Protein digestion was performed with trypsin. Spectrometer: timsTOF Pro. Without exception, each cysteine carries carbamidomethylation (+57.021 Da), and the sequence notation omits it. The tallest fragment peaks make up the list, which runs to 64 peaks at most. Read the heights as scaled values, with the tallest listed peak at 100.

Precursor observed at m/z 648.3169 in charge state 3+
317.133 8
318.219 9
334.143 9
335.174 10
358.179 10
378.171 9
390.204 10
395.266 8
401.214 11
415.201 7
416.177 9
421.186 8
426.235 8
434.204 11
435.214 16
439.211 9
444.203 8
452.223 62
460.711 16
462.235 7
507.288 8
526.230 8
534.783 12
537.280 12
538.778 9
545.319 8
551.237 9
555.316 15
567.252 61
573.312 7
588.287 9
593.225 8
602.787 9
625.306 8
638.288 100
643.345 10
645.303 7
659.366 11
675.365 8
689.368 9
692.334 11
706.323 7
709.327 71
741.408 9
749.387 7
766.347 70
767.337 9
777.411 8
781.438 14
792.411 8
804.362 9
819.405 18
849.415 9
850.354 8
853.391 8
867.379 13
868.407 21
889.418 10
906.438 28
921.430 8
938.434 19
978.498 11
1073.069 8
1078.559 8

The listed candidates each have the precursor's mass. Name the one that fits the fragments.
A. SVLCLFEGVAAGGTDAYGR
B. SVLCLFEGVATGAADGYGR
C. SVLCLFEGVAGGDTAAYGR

Candidate B, SVLCLFEGVATGAADGYGR. Matched b and y ions per candidate: 6 for A, 10 for B and 7 for C.

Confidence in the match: 99%
Peak assignments: {"y4": 452.223, "y5": 567.252, "y6": 638.288, "y7": 709.327, "y8": 766.347, "y9++": 434.204, "y10": 938.434, "b5": 573.312, "b7": 849.415, "b8": 906.438, "y10-H2O++": 460.711, "internal LFE": 390.204}